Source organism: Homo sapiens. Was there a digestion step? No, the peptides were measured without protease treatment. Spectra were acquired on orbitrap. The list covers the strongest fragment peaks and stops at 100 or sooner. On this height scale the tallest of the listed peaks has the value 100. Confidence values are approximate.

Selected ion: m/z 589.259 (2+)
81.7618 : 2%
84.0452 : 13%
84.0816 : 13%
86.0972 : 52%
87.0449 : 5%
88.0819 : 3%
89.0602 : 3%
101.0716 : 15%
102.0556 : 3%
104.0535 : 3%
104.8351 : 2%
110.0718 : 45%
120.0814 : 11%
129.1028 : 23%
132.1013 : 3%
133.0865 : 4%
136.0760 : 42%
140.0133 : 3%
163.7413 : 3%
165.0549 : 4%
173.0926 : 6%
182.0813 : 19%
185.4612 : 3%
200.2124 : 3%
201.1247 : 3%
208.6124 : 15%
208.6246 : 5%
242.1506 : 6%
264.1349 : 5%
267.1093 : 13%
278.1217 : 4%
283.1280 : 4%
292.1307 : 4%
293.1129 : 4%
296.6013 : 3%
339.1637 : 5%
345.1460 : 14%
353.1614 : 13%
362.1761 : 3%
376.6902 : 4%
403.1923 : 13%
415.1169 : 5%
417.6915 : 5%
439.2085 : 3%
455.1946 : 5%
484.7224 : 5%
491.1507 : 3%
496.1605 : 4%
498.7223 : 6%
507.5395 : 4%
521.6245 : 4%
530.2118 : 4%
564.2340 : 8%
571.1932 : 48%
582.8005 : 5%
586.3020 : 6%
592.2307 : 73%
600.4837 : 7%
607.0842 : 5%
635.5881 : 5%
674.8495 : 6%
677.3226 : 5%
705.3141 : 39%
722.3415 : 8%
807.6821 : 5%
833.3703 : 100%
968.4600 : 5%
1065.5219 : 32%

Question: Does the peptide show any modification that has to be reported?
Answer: Modifications to report: none.

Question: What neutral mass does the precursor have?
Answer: The m/z less the proton mass (1.00728), all multiplied by 2, is 1176.503 Da.

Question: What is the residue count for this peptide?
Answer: The peptide is 9 residues long.

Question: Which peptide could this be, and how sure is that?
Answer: HEMGHIQYY, 99%

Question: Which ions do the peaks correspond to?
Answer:
ion	m/z
b7	833.3703
b5	592.2307
imm(L/I)	86.0972
imm(H)	110.0718
imm(Y)	136.0760
b6	705.3141
y1	182.0813
imm(Q)	101.0716
y2	345.1460
imm(E-H2O)	84.0452
b2	267.1093
b6^2+	353.1614
a5	564.2340
b8^2+	498.7223
int(IQ)	242.1506
a6	677.3226
y3-H2O	455.1946
int(QY-CO)	264.1349
int(QY)	292.1307
y5^2+	362.1761
imm(E)	102.0556
imm(M)	104.0535